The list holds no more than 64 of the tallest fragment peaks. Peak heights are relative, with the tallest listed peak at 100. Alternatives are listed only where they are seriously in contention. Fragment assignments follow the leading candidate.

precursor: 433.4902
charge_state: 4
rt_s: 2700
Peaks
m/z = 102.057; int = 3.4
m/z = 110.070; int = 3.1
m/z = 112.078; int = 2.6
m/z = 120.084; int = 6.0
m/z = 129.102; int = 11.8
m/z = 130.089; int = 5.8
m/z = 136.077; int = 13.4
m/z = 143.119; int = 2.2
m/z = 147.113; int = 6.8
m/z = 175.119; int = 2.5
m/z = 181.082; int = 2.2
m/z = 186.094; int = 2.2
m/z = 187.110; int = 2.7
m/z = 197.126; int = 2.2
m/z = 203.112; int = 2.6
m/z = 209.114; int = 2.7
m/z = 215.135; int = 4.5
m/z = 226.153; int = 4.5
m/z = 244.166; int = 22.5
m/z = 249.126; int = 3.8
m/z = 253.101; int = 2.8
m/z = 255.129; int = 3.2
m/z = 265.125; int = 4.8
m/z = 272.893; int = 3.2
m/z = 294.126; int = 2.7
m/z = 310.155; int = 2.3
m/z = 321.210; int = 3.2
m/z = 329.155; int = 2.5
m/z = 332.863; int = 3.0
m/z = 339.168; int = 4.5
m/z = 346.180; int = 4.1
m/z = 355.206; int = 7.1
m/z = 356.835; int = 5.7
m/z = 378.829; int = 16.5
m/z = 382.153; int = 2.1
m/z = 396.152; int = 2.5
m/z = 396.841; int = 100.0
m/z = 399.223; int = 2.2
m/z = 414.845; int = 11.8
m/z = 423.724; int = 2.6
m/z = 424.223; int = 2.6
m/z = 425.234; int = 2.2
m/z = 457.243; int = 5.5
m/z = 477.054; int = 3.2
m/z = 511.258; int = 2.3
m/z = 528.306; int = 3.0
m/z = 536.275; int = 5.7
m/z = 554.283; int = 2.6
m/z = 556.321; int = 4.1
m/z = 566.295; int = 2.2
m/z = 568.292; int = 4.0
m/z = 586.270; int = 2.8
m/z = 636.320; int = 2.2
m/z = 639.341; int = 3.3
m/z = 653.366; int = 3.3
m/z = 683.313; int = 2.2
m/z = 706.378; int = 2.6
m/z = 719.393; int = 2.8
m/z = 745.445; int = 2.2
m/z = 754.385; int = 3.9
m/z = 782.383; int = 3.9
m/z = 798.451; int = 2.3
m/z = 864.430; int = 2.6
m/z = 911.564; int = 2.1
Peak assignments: 147.11 = y1+, 244.17 = y2+, 187.11 = y3++, 536.28 = y4+, 706.38 = y6+, 329.16 = b3+, 457.24 = b4+, 556.32 = b5+, 798.45 = b7+, 129.10 = y1-H2O+, 226.15 = y2-H2O+, 102.06 = immonium E, 136.08 = immonium Y
Match: RDGKVIENIGIYEPK 0.99
PTMs: none
Molecular formula: C77H127N21O24
Precursor mass error: -2.6 ppm
Backbone bonds with an ion: 9 of 14
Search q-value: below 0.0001
Protein match: Small ribosomal subunit protein bS16 (rpsP, Q8NNX3)
Location: 29-43

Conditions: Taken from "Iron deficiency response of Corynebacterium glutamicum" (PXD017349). Sampled organism(s): Corynebacterium glutamicum ATCC 13032. The study examines how the soil bacterium Corynebacterium glutamicum adjusts its proteome to iron limitation during growth in glucose minimal medium. Wild-type cells were grown with regular (36 µM) or low (1 µM) iron in biological triplicates, with technical replicates, and harvested in late exponential phase. They were analysed by shotgun nanoLC-MS/MS and SWATH-MS quantification. Sample details: strain: ATCC 13032; genotype: wild type; material: cells; medium: glucose minimal medium; time: late exponential phase; treatment: regular iron; dose: 36 µM iron. Protease used: trypsin. For these measurements the instrument was TripleTOF 6600.